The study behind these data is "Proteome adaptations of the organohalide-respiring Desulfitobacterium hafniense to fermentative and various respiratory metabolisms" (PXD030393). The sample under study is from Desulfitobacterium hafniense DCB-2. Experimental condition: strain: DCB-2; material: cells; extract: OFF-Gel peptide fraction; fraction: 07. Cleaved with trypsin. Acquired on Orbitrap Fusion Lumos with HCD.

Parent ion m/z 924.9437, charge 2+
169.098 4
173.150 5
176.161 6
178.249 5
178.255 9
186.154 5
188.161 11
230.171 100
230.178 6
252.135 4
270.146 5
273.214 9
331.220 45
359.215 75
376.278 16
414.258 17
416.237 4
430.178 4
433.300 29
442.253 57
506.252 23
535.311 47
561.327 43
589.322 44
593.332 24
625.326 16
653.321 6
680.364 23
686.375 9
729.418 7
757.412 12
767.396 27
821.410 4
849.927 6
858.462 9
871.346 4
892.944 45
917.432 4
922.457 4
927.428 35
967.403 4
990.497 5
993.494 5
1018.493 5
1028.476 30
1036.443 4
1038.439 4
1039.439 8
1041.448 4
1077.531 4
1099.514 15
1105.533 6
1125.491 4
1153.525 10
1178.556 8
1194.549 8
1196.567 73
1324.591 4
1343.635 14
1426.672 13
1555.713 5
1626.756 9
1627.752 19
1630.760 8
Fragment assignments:
376.278 y1
433.300 y2
593.332 y3
680.364 y4
767.396 y5
927.428 y6
1028.476 y7
1099.514 y8
1196.567 y9
1343.635 y10
359.215 b1
506.252 b2
653.321 b3
821.410 b5
922.457 b6
1178.556 y9-H2O
1426.672 y11-CH4SO
442.253 b2-CH4SO
589.322 b3-CH4SO
686.375 b4-CH4SO
757.412 b5-CH4SO
858.462 b6-CH4SO
1018.493 b7-CH4SO
331.220 a1
625.326 a3
892.944 p-CH4SO²⁺
169.098 PA internal
252.135 PAT-H2O internal
270.146 PAT internal
430.178 PATC(cam) internal
230.171 whole tag
Putative IDs:
* (tmt)-EM(ox)FPATC(cam)SSC(cam)GK(tmt) | 99%
Modifications: a TMT 6/10/11-plex tag on the N-terminus, oxidation on M2, carbamidomethylation on C7, carbamidomethylation on C10 and a TMT 6/10/11-plex tag on K12; Elemental formula: C71[13C]8H127N17[15N]2O25S3; Mass error: +5.8 ppm; Matched intensity: 72%; Backbone bonds with an ion: 11 of 11; From protein: Uncharacterized protein (Dhaf_1141, B8FZX6); Position in protein: 62-73